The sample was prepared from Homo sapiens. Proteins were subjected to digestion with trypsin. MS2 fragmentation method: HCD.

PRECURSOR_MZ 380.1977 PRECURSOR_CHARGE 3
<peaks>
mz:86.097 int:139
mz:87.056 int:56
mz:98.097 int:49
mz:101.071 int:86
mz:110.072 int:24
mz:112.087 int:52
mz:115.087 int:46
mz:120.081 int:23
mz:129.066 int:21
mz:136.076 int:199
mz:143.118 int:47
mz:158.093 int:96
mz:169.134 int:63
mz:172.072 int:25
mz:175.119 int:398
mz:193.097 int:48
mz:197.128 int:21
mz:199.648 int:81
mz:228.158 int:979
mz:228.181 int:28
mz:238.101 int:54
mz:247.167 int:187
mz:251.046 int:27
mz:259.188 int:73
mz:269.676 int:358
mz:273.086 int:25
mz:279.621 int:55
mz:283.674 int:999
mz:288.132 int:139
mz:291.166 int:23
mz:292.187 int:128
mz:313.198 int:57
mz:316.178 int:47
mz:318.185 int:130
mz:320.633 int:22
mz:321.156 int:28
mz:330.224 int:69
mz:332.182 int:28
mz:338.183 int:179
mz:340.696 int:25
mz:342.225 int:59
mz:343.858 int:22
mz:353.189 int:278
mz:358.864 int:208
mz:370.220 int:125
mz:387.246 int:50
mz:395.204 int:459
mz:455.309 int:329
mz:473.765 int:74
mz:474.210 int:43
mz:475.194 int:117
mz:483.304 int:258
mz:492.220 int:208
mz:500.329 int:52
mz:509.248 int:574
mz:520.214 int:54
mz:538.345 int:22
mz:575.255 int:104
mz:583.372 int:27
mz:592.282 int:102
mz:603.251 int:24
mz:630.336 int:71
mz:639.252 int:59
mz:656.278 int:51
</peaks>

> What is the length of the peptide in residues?
10 residues.

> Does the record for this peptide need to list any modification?
Yes. Reportable: dimethylation on R3 and oxidation on M6.

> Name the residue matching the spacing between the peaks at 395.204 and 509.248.
A gap of 114.044 fits asparagine (N), residue mass 114.043.

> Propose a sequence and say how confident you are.
GAR[+28.0313]GLM[+15.9949]NGYR
Assignment confidence: 0.90

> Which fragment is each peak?
y4 509.248 | y3 395.204 | y1 175.119 | a5 455.309 | b5 483.304 | y4-NH3 492.220 | precursor-CH4SO(3+) 358.864 | immonium Y 136.076 | y2 338.183 | immonium L/I 86.097 | b4 370.220 | y5-CH4SO 592.282 | y1-NH3 158.093 | a2 101.071 | b6 630.336 | a4 342.225 | y5-NH3 639.252 | b3 313.198 | immonium N 87.056 | immonium R-NH3 112.087 | y5 656.278 | y2-NH3 321.156 | b2 129.066